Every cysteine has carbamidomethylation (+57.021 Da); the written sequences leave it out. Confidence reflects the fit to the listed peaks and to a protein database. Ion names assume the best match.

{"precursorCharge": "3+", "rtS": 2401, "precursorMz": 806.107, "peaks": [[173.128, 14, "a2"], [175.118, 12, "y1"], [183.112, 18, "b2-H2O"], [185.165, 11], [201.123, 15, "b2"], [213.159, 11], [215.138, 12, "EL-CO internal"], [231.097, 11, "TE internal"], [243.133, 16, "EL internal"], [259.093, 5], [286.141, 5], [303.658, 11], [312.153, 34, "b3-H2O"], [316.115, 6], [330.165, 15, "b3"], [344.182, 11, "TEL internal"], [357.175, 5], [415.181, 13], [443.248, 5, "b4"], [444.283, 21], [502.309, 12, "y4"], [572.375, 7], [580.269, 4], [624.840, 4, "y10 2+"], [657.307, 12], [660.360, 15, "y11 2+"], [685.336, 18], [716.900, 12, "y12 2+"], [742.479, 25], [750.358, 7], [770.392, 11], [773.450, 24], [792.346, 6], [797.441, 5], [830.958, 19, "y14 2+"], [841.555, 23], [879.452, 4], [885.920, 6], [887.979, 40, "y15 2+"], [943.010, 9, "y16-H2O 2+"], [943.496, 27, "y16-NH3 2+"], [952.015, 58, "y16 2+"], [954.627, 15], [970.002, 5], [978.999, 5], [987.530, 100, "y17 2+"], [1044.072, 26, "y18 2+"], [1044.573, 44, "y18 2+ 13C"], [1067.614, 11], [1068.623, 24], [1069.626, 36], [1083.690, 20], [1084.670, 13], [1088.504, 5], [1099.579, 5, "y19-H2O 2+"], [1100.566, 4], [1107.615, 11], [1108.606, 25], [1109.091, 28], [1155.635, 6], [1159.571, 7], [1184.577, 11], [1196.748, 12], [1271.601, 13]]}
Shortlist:
1. VTELAQNDLLAAYQLRDKQAR, 0.99
Modified residues: none | Theoretical neutral mass: 2415.2870 Da | Intensity explained: 52% | Cleavages seen: 11 of 20 | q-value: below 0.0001 | Neutral mass: 2415.299 Da | Order taken from the database: V1-T2, D8-L9, A12-D17, K18-A20
Apparently also in the isolation window: VGEEIEIVGIKPTVK [z=2] - b3 (286.141), b4 (415.181), y4 (444.283), y5 (572.375), b6 (657.307), y7 (742.479), b7 (770.392), y9 (954.627)

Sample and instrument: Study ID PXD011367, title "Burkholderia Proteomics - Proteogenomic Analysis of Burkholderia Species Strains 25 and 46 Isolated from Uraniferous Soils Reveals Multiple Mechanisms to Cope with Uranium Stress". Sample organism: Burkholderia sp. H5.7(2011). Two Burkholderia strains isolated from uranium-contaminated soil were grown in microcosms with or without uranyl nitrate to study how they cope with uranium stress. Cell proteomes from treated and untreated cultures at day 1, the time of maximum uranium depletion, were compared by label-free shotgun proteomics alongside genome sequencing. Sample conditions: strain: SRS-46; genome: SAMN08567954; material: cells; treatment: uranyl nitrate; dose: 1000 µM uranium; time: 1 day; medium: 4 M medium with 0.04% yeast extract. The proteins were cleaved with trypsin. The data come from Q Exactive.